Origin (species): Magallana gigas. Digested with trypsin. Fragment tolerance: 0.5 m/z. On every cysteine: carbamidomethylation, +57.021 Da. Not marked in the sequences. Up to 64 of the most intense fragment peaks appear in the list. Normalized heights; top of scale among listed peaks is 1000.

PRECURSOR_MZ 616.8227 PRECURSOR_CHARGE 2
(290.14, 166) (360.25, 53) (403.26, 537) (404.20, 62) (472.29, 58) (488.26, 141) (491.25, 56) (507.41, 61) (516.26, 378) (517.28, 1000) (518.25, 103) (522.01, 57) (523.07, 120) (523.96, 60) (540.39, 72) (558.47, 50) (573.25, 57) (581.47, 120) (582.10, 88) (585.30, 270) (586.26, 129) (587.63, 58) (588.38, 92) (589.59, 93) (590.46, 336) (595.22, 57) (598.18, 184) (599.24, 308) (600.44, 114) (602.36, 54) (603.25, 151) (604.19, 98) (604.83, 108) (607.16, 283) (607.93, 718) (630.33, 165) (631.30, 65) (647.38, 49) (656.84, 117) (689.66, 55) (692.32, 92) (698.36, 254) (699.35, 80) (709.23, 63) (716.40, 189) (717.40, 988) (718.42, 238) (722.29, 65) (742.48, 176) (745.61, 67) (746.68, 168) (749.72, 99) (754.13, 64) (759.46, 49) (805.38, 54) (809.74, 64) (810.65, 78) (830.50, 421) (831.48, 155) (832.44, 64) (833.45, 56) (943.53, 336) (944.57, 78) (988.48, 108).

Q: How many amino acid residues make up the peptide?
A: It contains 10 residues.

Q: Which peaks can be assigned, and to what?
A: y_4 517.28, y_5 630.33, y_6 717.40, y_7 830.50, y_8 943.53, y_8²⁺ 472.29, b_2 290.14, b_3 403.26, b_4 516.26, b_5 603.25, b_6 716.40, b_5-H2O 585.30, b_6-H2O 698.36, a_4 488.26, parent-H2O²⁺ 607.93, b_3 iso1 404.20, y_4 iso1 518.25, b_5-H2O iso1 586.26, y_5 iso1 631.30, y_6 iso1 718.42, y_7 iso1 831.48, y_8 iso1 944.57

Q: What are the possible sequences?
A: CELISIPLCK
Estimated confidence: secure, 99%

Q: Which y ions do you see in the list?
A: y4, y5, y6, y7 and y8.

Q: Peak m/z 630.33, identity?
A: m/z 630.33 is y_5: the last 5 residues (IPLCK), charge 1+.

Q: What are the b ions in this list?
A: b2, b3, b4, b5 and b6.